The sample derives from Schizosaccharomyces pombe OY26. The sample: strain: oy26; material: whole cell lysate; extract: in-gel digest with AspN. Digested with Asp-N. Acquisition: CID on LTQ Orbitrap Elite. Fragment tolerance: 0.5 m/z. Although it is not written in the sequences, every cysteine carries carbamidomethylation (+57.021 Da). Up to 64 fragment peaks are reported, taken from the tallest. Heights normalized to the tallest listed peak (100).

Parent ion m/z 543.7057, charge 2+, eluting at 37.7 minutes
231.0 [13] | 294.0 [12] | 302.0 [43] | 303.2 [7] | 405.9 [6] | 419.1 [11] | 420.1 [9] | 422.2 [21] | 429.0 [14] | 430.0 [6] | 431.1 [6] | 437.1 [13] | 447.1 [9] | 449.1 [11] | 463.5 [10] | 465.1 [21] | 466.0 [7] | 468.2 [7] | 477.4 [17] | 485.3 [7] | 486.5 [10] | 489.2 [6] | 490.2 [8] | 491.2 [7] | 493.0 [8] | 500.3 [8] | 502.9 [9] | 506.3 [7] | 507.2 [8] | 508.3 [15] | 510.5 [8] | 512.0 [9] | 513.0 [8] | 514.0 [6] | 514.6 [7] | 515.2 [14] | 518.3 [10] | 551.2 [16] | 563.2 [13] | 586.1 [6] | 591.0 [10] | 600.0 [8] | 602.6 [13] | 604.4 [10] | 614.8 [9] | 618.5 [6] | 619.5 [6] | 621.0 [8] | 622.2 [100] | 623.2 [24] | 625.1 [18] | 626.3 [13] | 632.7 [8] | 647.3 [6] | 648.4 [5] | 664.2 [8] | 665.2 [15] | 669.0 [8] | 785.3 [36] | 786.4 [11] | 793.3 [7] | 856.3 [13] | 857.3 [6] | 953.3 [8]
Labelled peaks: 231.0 [b2], 294.0 [y2], 302.0 [b3], 422.2 [y3], 437.1 [a4], 447.1 [b4-H2O], 465.1 [b4], 466.0 [b4 iso1], 551.2 [y4], 622.2 [y5], 623.2 [y5 iso1], 647.3 [b6-H2O], 665.2 [b6], 785.3 [y6], 786.4 [y6 iso1], 793.3 [b7], 856.3 [y7], 857.3 [y7 iso1]
Proposed peptide: DDAYAEKCN[Deamidated]
How sure: very strong
Modified residues: deamidation on N9
Theoretical neutral mass: 1085.3972 Da
Precursor mass error: -0.3 ppm
Share of listed intensity explained: 47%
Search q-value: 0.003
Order not fixed by the main ion series: C8-N9